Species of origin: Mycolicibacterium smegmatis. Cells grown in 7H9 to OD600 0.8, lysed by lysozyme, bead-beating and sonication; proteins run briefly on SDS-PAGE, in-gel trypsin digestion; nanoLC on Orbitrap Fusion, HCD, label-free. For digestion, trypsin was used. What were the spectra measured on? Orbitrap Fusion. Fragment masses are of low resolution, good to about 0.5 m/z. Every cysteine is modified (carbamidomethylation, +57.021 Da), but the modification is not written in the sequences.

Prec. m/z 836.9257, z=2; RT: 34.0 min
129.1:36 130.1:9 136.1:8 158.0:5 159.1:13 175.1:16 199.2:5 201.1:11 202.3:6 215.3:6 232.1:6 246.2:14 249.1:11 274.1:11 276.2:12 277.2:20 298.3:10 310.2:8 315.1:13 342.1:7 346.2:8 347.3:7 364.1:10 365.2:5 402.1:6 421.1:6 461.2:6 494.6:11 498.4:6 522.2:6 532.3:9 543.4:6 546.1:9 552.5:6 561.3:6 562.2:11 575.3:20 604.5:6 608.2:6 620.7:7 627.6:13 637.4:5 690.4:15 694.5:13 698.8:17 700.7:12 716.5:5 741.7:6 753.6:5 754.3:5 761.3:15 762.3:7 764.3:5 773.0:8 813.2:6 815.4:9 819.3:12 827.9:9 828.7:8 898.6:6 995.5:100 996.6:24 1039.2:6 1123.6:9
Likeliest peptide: YLSWKPHADVAETR (high, 99%)
Modified residues: none | Chemical formula: C76H113N21O22 | Monoisotopic mass: 1671.8369 Da | Precursor mass error: -0.0 ppm | Matched intensity: 50% | Neutral mass: 1671.837 Da | Order not fixed by the main ion series: Y1-L2, V10-E12
Ion assignments:
y9: 995.5
y9 13C: 996.6
b2: 277.2
y5: 575.3
y12++: 698.8
y1: 175.1
y7: 761.3
y6: 690.4
imm W: 159.1
y2: 276.2
a2: 249.1
y10++: 562.2
b3: 364.1
precursor-H2O++: 827.9
y10: 1123.6
b4-H2O: 532.3
b3-H2O: 346.2
y7 13C: 762.3
y8: 898.6
a4: 522.2
y9++: 498.4
y1-NH3: 158.0